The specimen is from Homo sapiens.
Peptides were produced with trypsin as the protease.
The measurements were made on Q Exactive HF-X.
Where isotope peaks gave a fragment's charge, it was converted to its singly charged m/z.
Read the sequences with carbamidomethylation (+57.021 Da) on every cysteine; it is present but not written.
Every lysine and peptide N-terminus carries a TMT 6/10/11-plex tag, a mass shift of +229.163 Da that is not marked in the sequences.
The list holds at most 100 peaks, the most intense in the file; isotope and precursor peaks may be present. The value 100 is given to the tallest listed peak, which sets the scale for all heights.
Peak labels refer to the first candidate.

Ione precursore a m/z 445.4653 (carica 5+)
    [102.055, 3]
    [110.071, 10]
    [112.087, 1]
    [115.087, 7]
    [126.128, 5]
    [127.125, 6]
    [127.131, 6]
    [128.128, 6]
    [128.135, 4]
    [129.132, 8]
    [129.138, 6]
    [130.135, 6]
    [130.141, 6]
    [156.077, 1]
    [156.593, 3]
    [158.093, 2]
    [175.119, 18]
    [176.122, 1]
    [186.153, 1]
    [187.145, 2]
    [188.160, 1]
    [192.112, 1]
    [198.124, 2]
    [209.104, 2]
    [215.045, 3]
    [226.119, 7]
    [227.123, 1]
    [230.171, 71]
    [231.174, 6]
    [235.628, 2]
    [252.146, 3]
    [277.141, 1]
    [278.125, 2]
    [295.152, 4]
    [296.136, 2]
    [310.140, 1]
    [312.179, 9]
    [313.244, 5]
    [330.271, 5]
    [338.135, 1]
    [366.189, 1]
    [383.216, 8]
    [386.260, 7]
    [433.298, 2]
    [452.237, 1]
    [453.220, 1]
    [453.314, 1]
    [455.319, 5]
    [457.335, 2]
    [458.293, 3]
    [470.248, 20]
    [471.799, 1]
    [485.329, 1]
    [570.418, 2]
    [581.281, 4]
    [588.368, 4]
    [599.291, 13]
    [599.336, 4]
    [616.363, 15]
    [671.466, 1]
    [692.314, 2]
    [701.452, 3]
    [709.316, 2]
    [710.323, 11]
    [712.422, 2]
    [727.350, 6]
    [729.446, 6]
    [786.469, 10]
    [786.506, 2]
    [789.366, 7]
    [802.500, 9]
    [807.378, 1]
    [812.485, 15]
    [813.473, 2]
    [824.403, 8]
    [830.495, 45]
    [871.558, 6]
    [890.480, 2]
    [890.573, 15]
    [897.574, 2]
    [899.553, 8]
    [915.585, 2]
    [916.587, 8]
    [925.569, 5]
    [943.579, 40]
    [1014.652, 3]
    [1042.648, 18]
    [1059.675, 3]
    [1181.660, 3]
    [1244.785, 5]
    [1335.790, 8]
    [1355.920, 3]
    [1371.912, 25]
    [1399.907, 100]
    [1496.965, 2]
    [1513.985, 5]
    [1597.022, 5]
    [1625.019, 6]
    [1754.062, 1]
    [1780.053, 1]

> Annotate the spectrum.
175.119 y1, 312.179 y2, 156.593 y2 2+, 383.216 y3, 192.112 y3 2+, 470.248 y4, 235.628 y4 2+, 599.291 y5, 727.350 y6, 824.403 y7, 1181.660 y8, 616.363 b3, 729.446 b4, 830.495 b5, 943.579 b6, 1042.648 b7, 1399.907 b8, 1496.965 b9, 1625.019 b10, 1754.062 b11, 158.093 y1-NH3, 295.152 y2-NH3, 366.189 y3-NH3, 452.237 y4-H2O, 453.220 y4-NH3, 581.281 y5-H2O, 710.323 y6-NH3, 807.378 y7-NH3, 599.336 b3-NH3, 712.422 b4-NH3, 812.485 b5-H2O, 813.473 b5-NH3, 925.569 b6-H2O, 588.368 a3, 701.452 a4, 802.500 a5, 915.585 a6, 1014.652 a7, 1371.912 a8, 1597.022 a10, 198.124 internal-PQ-CO, 209.104 internal-AH, 226.119 internal-PQ, 278.125 internal-SAH-H2O, 296.136 internal-SAH, 455.319 internal-KP, 457.335 internal-VK, 570.418 internal-IVK, 671.466 internal-TIVK, 102.055 imm(E), 110.071 imm(H), 112.087 imm(R-NH3), 230.171 intact tag, 126.128 reporter ion, 127.125 reporter ion, 127.131 reporter ion, 128.128 reporter ion, 128.135 reporter ion, 129.132 reporter ion, 129.138 reporter ion, 130.135 reporter ion, 130.141 reporter ion, 176.122 y1 M+1, 227.123 internal-PQ M+1, 231.174 intact tag M+1

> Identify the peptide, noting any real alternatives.
RTEITIVKPQESAHR, probability 99%

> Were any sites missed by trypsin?
1, C-terminal to R1.